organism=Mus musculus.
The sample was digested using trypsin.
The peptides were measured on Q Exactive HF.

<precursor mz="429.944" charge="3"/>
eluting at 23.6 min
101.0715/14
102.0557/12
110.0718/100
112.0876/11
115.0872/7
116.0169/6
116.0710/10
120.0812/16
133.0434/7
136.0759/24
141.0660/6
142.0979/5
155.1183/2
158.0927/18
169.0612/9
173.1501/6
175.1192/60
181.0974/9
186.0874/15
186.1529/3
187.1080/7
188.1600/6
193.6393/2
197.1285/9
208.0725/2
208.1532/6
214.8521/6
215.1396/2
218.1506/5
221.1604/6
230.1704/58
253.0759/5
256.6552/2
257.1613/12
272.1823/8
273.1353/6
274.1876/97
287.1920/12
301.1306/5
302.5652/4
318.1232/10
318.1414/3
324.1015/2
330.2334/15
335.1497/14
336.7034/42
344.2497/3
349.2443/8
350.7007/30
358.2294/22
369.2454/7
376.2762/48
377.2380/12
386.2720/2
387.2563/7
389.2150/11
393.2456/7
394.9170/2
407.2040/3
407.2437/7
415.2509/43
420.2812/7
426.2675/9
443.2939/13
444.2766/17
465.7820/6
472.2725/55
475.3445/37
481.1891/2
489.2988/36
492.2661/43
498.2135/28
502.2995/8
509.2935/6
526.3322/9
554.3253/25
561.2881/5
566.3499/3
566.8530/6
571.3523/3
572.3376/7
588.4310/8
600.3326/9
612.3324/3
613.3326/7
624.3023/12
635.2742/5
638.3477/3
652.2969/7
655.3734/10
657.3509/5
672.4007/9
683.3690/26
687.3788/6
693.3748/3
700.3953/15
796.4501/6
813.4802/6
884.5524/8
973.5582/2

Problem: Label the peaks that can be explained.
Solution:
| m/z | ion |
|---|---|
| 376.28 | y1 +K(tmt) |
| 475.34 | y2 +V |
| 588.43 | y3 +L |
| 386.27 | b1 +(tmt)-R |
| 193.64 | b1++ |
| 443.29 | b2 +G |
| 571.35 | b3 +Q |
| 700.40 | b4 +E |
| 350.70 | b4++ |
| 813.48 | b5 +L |
| 407.24 | b5++ |
| 426.27 | b2-NH3 |
| 554.33 | b3-NH3 |
| 683.37 | b4-NH3 |
| 796.45 | b5-NH3 |
| 672.40 | a4 |
| 101.07 | immonium Q |
| 102.06 | immonium E |
| 112.09 | immonium R-NH3 |
| 230.17 | intact tag |

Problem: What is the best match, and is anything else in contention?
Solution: (tmt)-RGQELVK(tmt)
Posterior probability: 99%

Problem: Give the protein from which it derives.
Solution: Spectrin beta chain, erythrocytic (Sptb, P15508), residues 1532 to 1538.

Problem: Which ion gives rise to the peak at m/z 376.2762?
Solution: The ion observed at m/z 376.2762 is y1. It represents the last residue (K), charge 1+.

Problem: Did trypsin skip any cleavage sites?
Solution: 1 altogether: after R1.